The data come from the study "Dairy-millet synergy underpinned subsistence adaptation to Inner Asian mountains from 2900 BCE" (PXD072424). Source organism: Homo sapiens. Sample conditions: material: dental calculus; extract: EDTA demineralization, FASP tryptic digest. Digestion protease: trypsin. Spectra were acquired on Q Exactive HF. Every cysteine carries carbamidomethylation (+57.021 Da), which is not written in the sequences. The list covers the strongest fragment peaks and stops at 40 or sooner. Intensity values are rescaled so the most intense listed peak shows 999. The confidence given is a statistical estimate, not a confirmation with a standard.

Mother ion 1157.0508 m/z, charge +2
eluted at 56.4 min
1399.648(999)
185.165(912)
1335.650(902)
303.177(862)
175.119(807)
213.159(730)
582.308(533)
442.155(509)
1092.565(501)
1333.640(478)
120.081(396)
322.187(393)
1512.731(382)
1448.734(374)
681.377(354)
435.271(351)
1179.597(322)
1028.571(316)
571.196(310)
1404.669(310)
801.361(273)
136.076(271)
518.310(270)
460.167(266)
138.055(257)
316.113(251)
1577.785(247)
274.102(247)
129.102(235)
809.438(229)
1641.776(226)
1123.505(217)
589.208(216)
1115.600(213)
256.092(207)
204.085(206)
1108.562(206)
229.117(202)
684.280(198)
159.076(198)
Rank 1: IVEGSDAEIGM(+31.99)SPWQVM(+15.99)LFR
Probability: 90%
Chemical formula: C101H157N25O33S2
Intensity explained: 69%
Bonds covered: 12 of 19
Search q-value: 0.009
Protein: Prothrombin (F2, P00734)
Protein positions: 364-383
Precursor neutral mass: 2312.087 Da
Stretches of unproven order: I1-V2, E3-A7, G10-M11, P13-W14
Assigned peaks: F immonium 120.081, y1 175.119, a2 185.165, b2 213.159, internal-VE 229.117, internal-EGS-18 256.092, internal-EGS 274.102, internal-DAE 316.113, y2 322.187, y3 435.271, y4-64 518.310, y4 582.308, y5 681.377, b8 801.361, y6 809.438, y8-64 1028.571, y8 1092.565, y9-64 1115.600, y9 1179.597, y11-64 1335.650, y11 1399.648, y12-64 1448.734, y12 1512.731, y13-64 1577.785, y13 1641.776